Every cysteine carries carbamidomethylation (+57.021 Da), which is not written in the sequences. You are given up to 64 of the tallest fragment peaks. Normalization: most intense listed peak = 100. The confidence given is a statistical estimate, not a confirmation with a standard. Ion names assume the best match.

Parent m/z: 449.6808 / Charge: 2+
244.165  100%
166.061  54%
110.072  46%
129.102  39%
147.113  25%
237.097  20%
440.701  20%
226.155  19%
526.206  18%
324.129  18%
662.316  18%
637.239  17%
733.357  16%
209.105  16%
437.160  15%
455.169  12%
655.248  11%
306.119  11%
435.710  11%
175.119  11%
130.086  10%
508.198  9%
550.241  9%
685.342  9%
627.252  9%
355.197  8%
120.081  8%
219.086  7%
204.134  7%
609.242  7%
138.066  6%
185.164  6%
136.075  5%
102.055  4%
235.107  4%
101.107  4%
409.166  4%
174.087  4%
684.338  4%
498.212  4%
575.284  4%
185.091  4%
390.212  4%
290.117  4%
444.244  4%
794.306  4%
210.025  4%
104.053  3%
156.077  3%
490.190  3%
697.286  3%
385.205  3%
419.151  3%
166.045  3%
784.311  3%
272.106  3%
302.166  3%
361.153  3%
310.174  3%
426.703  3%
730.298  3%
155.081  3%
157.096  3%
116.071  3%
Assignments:
- y1, 147.113
- y2, 204.134
- y3, 390.212
- y4, 550.241
- y6, 784.311
- y1-H2O, 129.102
- y1-NH3, 130.086
- a2, 174.087
- imm(K), 101.107
- imm(M), 104.053
Likeliest peptide: NSM[+15.9949]CWGK (90%)
Formula: C36H55N11O12S2
Theoretical neutral mass: 897.3473 Da
Matched intensity: 16%
Bonds covered: 5 of 6
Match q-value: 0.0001
Organism: Mus musculus
Neutral mass: 897.347 Da

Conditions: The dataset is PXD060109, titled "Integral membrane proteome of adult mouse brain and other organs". In terms of species, the sample is from Mus musculus. Experimental condition: genotype: wild type; material: spleen; extract: integral membrane fraction (carbonate-extracted); time: adult. Digestion was done with trypsin.